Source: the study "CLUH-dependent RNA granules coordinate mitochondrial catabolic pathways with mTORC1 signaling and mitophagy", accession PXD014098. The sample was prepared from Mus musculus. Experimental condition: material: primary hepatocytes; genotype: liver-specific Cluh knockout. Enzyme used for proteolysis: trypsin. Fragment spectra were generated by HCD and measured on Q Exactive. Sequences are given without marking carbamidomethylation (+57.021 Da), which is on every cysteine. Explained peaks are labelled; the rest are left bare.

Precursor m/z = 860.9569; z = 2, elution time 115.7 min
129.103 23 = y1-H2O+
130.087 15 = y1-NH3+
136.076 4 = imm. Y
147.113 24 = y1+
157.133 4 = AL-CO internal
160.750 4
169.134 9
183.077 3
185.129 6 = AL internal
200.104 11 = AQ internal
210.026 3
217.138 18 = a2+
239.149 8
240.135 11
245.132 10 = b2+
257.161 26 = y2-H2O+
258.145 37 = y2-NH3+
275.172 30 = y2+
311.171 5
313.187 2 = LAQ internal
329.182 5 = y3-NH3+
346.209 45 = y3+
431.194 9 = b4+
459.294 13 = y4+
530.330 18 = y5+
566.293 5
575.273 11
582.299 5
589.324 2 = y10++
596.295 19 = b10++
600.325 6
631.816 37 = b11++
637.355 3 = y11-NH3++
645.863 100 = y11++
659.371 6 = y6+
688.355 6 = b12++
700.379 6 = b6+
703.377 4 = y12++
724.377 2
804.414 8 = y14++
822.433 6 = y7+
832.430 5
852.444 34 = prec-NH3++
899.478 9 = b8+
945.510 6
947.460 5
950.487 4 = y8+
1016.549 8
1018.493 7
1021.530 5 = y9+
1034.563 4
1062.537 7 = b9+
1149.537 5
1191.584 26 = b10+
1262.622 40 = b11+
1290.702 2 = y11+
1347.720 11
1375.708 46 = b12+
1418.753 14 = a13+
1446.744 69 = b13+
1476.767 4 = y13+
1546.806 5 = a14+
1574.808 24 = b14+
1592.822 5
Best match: IMADIRAQYEALAQK
Confidence: 0.99
Other candidates: none
Elemental formula: C75H125N21O23S; Theoretical neutral mass: 1719.8978 Da; Matched intensity: 86%; Backbone bonds with an ion: 14 of 14; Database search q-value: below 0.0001; From protein: Keratin, type I cytoskeletal 18 (Krt18, P05784); Protein positions: 241-255; Taxon: Mus musculus; Precursor neutral mass: 1719.899 Da